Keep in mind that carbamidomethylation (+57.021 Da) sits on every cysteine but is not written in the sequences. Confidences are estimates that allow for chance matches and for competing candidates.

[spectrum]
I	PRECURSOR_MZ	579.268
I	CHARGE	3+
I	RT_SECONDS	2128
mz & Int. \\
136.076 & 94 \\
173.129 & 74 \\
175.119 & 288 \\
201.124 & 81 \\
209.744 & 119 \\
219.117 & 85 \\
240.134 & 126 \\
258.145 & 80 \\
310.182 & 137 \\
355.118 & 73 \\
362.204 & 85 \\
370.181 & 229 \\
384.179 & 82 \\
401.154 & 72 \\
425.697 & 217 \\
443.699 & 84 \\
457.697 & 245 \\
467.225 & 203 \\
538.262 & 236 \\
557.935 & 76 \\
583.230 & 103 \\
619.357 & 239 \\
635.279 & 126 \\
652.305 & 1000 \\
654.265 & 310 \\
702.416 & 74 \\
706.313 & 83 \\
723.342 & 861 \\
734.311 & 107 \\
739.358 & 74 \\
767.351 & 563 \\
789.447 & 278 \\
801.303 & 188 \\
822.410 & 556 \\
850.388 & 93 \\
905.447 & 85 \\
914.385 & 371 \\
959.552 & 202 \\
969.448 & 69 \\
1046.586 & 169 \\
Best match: GCHLDALM[Oxidation]VANAYER, probability 99%
Calculated mass: 1734.7818 Da
Precursor neutral mass: 1734.782 Da
Stretches of unproven order: G1-H3, L4-D5, Y13-E14
What each peak is:
652.305  y5
723.342  y6
767.351  b7
822.410  y7
914.385  b8
654.265  b6
175.119  y1
457.697  b8++
538.262  y4
467.225  y3
583.230  b5
136.076  imm. Y
850.388  b8-CH4SO
905.447  y8-CH4SO
706.313  y6-NH3
384.179  b7++
557.935  parent-CH4SO+++
739.358  a7
355.118  b3
969.448  y8

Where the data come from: The biological source of the sample is Cupriavidus necator H16. The sample: strain: H16 (DSM 428); genome: GCA_000009285.2; material: whole cells; setting: chemostat steady state; medium: minimal medium, ammonium limitation (fructose carbon source); dilution rate: 0.20 per hour. Enzyme used for proteolysis: trypsin. Spectra were acquired by HCD fragmentation; the instrument was Q Exactive HF.